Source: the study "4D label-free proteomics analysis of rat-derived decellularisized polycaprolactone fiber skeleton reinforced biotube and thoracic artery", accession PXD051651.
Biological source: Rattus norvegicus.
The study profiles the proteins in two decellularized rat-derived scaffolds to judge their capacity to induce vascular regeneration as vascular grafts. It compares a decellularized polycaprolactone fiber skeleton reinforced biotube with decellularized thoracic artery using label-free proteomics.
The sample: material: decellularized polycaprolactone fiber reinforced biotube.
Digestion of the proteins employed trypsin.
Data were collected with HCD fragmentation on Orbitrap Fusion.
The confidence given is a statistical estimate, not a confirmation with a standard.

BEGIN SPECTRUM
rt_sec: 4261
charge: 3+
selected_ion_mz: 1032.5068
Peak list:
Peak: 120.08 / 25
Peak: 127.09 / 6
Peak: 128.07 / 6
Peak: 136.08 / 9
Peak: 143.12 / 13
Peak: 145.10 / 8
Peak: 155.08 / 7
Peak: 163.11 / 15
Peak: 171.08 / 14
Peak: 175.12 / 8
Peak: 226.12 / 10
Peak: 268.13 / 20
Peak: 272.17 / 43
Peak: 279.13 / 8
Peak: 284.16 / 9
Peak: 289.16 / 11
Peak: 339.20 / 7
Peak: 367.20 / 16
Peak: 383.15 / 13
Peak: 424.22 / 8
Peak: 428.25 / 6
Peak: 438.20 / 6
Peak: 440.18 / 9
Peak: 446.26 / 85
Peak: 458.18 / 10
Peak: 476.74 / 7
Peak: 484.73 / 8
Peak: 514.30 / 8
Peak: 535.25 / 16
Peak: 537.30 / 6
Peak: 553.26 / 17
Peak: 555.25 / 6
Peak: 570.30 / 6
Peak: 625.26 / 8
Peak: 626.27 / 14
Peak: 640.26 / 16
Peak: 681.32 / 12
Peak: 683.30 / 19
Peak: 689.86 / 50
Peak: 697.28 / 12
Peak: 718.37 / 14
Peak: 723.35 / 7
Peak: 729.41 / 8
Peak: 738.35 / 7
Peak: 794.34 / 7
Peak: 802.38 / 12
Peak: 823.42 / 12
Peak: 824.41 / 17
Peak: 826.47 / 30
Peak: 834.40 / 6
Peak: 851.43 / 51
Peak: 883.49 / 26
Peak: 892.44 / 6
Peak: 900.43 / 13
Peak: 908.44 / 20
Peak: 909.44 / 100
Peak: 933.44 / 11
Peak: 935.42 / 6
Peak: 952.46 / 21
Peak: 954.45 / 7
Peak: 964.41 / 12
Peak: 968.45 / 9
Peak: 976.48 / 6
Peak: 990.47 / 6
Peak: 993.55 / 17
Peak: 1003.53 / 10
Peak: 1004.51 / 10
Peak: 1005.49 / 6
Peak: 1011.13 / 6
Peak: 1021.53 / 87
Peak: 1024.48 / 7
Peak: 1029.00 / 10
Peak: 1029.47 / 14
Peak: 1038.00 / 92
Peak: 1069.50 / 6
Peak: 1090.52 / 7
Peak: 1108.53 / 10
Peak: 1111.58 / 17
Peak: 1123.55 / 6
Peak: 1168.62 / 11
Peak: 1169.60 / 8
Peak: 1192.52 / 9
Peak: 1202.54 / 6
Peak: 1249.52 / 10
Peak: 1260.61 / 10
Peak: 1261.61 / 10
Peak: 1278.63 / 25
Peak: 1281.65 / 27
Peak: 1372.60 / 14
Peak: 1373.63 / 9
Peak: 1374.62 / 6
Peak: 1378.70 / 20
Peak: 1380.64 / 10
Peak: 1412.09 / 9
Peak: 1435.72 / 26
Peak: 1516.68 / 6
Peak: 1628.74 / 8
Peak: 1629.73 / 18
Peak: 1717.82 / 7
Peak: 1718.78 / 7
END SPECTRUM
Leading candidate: GIP[Oxidation]GPVGEQGLP[Oxidation]GSP[Oxidation]GPDGPP[Oxidation]GPMGP[Oxidation]P[Oxidation]GLP[Oxidation]GLK
Posterior probability: 0.40
Other candidates: other (prob. 0.60)
Precursor neutral mass: 3094.499 Da
Fragment matches: internal GP-CO = 127.09; a2 = 143.12; internal GP = 155.08; internal P[Oxidation]G = 171.08; internal P[Oxidation]GP = 268.13; b3 = 284.16; internal P[Oxidation]GPV = 367.20; internal P[Oxidation]GPVG = 424.22; internal P[Oxidation]GPDG = 440.18; b6 = 537.30; internal P[Oxidation]GPVGE = 553.26; y14^2+ = 689.86; y15^2+ = 718.37; y17^2+ = 824.41; y8 = 826.47; b9-NH3 = 834.40; b9 = 851.43; y9 = 883.49; y19-H2O^2+ = 900.43; b10 = 908.44; y19^2+ = 909.44; b11-H2O = 1003.53; b11-NH3 = 1004.51; b11 = 1021.53; y22-H2O^2+ = 1029.00; y22-NH3^2+ = 1029.47; y22^2+ = 1038.00; y11 = 1111.58; y12 = 1168.62; b14-H2O = 1260.61; b14-NH3 = 1261.61; b14 = 1278.63; y13 = 1281.65; y14 = 1378.70; y15 = 1435.72; b19 = 1717.82